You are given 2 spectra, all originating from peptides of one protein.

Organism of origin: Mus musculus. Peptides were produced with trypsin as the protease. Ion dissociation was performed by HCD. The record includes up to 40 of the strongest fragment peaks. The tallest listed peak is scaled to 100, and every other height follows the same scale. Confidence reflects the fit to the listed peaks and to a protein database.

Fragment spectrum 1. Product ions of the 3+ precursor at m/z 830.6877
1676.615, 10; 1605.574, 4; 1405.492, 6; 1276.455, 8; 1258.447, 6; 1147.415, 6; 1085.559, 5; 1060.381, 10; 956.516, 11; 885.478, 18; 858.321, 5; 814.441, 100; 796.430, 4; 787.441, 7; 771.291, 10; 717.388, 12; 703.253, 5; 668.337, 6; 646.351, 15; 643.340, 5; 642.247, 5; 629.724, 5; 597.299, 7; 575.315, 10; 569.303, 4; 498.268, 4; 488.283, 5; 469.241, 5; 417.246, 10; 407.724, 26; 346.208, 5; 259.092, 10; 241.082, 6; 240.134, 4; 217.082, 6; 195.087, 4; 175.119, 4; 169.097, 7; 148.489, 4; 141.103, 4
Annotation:
mz,ion
346.208,y3
417.246,y4
488.283,y5
575.315,y6
646.351,y7
717.388,y8
814.441,y9
407.724,y9^2+
885.478,y10
956.516,y11
1085.559,y12
195.087,b2
642.247,b7
771.291,b8
858.321,b9
1060.381,b11
1147.415,b12
1276.455,b13
1405.492,b14
703.253,b14^2+
1605.574,b16
1676.615,b17
796.430,y9-18
1258.447,b13-18
629.724,b13-18^2+
141.103,internal AP-28
169.097,internal AP
217.082,internal SE
240.134,internal AAP
241.082,internal EE-18
259.092,internal EE
469.241,internal PAASAA
Hits: {"GHSGSSEESSDSEEEAAPAASAAQAK": "99%"}

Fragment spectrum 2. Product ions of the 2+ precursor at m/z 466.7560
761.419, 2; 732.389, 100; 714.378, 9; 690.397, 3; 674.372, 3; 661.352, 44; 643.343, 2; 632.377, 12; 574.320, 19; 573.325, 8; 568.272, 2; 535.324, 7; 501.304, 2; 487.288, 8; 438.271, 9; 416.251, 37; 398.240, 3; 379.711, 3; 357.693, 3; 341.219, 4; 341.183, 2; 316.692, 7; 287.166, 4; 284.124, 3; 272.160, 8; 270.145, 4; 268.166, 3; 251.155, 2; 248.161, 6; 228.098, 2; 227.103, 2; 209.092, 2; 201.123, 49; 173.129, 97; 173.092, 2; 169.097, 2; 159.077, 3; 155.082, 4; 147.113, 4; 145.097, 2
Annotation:
mz,ion
147.113,y1
248.161,y2
416.251,y4
487.288,y5
574.320,y6
661.352,y7
732.389,y8
201.123,b2
272.160,b3
398.240,y4-18
643.343,y7-18
714.378,y8-18
357.693,y8-18^2+
341.183,b4-18
173.129,a2
145.097,internal AT-28
155.082,internal AT-18
159.077,internal AS
169.097,internal AP
173.092,internal AT
270.145,internal PAT
Hits: {"SLASSAPATK": "99%"}

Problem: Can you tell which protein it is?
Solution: Treacle protein (Tcof1, O08784).

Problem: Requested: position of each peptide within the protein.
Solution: GHSGSSEESSDSEEEAAPAASAAQAK (527-552), SLASSAPATK (1073-1082).

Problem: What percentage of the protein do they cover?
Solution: Covered residues: 36/1320 (3%).